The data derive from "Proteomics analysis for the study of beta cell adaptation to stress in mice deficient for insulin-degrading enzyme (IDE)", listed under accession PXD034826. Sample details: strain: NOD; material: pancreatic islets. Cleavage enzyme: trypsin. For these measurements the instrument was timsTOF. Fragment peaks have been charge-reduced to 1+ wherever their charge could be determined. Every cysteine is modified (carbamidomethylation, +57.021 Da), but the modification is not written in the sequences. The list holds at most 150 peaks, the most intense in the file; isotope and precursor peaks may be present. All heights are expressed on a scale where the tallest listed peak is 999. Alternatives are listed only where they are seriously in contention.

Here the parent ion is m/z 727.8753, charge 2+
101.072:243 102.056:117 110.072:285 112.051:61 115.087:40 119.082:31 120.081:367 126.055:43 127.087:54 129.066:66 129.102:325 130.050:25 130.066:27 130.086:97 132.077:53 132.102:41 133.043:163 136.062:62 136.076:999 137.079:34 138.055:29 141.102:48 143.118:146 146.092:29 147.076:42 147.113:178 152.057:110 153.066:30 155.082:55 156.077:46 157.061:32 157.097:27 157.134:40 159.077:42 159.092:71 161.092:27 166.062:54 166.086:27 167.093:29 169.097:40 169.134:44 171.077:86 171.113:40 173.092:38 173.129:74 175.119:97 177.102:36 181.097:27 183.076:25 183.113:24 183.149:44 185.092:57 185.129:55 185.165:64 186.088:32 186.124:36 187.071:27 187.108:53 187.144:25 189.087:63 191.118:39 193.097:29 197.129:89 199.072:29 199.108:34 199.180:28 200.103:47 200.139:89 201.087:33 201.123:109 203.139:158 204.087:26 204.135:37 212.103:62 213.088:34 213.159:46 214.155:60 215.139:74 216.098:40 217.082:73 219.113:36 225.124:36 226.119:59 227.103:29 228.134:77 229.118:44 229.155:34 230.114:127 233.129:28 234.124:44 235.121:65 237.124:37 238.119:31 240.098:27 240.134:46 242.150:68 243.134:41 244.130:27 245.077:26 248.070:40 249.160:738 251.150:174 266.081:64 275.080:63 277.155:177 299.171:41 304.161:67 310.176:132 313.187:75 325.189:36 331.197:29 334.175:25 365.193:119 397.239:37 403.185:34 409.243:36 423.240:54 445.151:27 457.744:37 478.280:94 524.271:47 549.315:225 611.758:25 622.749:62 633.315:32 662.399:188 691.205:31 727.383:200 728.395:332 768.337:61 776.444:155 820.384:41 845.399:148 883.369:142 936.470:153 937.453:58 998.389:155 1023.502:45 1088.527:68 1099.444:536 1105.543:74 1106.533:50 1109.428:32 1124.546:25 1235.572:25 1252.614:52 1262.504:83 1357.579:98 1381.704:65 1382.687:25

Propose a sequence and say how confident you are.
IHNLALNCSTQLA
Confidence in the match: 99%

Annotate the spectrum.
m/z 101.072: immonium Q
m/z 110.072: immonium H
m/z 133.043: immonium C(cam)
m/z 185.129: y2-H2O
m/z 203.139: y2
m/z 251.150: b2
m/z 313.187: y3-H2O
m/z 331.197: y3
m/z 365.193: b3
m/z 478.280: b4
m/z 549.315: b5
m/z 662.399: b6
m/z 776.444: b7
m/z 936.470: b8
m/z 1023.502: b9
m/z 1106.533: b10-H2O
m/z 1124.546: b10
m/z 1235.572: b11-NH3
m/z 1252.614: b11

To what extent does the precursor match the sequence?
Expected m/z 727.8747; deviation +0.9 ppm.

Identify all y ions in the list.
y2 and y3.

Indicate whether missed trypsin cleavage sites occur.
Missed cleavages: none.